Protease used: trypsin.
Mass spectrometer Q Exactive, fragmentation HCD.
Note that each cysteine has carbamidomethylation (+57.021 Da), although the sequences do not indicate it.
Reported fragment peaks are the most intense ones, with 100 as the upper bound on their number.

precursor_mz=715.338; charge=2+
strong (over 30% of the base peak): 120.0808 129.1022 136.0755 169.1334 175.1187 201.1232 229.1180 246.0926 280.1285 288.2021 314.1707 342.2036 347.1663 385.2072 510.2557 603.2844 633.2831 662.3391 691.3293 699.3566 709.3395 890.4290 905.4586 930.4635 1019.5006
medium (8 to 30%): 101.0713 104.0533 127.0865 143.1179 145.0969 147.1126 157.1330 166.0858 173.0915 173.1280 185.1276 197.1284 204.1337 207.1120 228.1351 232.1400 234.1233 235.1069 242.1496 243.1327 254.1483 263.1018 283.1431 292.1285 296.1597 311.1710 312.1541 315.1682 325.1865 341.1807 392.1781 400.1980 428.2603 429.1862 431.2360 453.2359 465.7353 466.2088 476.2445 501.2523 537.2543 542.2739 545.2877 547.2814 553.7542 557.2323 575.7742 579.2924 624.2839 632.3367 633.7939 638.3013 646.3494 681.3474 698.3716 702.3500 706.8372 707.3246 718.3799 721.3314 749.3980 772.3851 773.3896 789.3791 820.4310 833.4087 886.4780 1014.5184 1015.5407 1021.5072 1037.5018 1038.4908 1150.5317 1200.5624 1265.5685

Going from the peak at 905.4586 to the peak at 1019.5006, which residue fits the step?
The interval measures 114.0420 and matches asparagine (N), residue mass 114.0429.

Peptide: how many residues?
12 amino acid residues.

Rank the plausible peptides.
VYHHTAPVNMNF
Posterior probability: 99%
Not ruled out: -

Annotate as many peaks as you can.
imm M = 104.0533; imm F = 120.0808; imm Y = 136.0755; y(1) = 166.0858; y(2)-NH3 = 263.1018; y(2) = 280.1285; internal PVN = 311.1710; b(3) = 400.1980; b(8)^2+ = 453.2359; b(9)-H2O^2+ = 501.2523; b(9)^2+ = 510.2557; b(4) = 537.2543; b(10)^2+ = 575.7742; y(5) = 624.2839; b(5) = 638.3013; a(6) = 681.3474; b(6)-H2O = 691.3293; b(6) = 709.3395; y(6) = 721.3314; b(8) = 905.4586; b(9) = 1019.5006; b(10) = 1150.5317

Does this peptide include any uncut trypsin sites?
No missed cleavages.